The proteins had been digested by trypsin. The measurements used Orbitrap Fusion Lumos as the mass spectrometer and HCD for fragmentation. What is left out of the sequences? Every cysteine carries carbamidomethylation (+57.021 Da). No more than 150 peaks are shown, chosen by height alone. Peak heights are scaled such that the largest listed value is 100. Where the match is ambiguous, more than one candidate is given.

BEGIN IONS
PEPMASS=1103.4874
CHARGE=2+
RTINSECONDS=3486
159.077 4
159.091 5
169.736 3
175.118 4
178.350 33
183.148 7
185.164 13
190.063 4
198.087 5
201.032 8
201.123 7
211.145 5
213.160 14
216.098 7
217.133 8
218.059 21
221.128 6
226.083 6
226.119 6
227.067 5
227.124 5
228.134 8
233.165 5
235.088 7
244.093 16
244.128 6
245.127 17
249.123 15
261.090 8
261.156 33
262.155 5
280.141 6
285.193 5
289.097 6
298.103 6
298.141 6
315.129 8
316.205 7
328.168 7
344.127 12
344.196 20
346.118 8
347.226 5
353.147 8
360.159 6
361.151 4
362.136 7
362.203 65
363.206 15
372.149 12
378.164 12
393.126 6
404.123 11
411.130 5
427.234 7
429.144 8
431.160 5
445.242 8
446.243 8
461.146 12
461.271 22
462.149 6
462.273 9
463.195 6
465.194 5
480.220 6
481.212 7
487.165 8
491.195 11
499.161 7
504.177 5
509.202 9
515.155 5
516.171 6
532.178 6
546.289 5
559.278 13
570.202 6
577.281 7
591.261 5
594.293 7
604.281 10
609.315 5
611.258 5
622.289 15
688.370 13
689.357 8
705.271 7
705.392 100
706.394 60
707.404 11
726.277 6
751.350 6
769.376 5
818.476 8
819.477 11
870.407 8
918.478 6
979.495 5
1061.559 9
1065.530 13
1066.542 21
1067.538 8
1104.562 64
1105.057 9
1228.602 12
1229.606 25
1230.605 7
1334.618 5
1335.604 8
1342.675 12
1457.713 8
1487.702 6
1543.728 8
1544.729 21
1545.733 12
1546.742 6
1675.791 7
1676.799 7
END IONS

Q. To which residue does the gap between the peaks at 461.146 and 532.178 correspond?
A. The step is 71.032; alanine (A) has residue mass 71.037 and matches it.

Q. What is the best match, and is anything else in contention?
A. GCQDAMSDLYSCLPFVTNK (prob. 0.99)

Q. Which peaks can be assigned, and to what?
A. 705.392 (y6) | 362.203 (y3) | 706.394 (y6 13C) | 261.156 (y2) | 461.271 (y4) | 218.059 (b2) | 344.196 (y3-H2O) | 363.206 (y3 13C) | 688.370 (y6-NH3) | 1065.530 (y9) | 1228.602 (y10) | 461.146 (b4) | 404.123 (int CQD) | 707.404 (y6 13C2) | 462.273 (y4 13C) | 346.118 (b3) | 818.476 (y7) | 315.129 (int QDA) | 1543.728 (y13) | 445.242 (int PFVT) | 244.128 (y2-NH3) | 532.178 (b5) | 462.149 (b4 13C) | 411.130 (int YSC) | 515.155 (b5-NH3) | 361.151 (int SCL) | 190.063 (a2)

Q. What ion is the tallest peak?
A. Peak at m/z 705.392, assigned y6: the last 6 residues (PFVTNK), charge 1+.

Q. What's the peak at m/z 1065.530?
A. The peak at m/z 1065.530 belongs to y9, i.e. the last 9 residues (SCLPFVTNK), charge 1+.

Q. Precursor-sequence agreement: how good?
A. With a calculated m/z of 1103.4843, the error comes to +2.8 ppm.

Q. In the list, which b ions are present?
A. b2, b3, b4 and b5.